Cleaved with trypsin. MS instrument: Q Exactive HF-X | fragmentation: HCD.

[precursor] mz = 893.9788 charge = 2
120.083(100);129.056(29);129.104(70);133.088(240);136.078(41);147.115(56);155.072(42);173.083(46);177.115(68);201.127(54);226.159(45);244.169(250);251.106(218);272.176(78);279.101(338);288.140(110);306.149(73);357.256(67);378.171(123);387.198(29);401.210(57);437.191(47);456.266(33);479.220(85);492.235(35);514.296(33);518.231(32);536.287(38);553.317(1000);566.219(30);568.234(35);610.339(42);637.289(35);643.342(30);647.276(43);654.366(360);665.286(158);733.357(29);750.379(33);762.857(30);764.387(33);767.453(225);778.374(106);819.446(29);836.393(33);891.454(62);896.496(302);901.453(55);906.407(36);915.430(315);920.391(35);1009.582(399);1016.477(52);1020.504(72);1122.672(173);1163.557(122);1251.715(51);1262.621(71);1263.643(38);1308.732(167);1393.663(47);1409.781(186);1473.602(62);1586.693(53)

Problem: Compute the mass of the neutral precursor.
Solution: Mass (neutral) 1785.943 Da, computed as (m/z − 1.00728) × 2.

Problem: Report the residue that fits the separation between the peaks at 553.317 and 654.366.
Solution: Observed 101.049, residue mass 101.048, matched to threonine (T).

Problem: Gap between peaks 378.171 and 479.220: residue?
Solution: Gap of 101.049 observed, consistent with residue mass 101.048 for threonine (T).

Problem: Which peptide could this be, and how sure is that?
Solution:
- DYVTGEILEITPPSPR - 99%

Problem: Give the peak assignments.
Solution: y5 = 553.317 | y9 = 1009.582 | y6 = 654.366 | b2 = 279.101 | y8 = 896.496 | y7 = 767.453 | a2 = 251.106 | y13 = 1409.781 | y10 = 1122.672 | y12 = 1308.732 | b6 = 665.286 | b3 = 378.171 | b7 = 778.374 | b4 = 479.220 | y2 = 272.176 | b9 = 1020.504 | b8 = 891.454 | int. TGEI = 401.210 | int. VT = 201.127 | y11 = 1251.715 | b6-H2O = 647.276 | imm Y = 136.078 | y5-NH3 = 536.287 | a6 = 637.289 | y4 = 456.266 | a7 = 750.379 | b5-H2O = 518.231

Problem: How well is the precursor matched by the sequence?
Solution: The deviation from the calculated m/z of 893.9647 is +15.8 ppm.

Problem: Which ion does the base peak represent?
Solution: At m/z 553.317 the ion is y5, which denotes the last 5 residues (PPSPR), charge 1+.

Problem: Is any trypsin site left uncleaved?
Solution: Zero missed sites.

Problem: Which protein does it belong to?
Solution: ATP-dependent RNA helicase DbpA (dbpA, A0AAW8RGK3, Carnobacterium divergens), residues 361 to 376.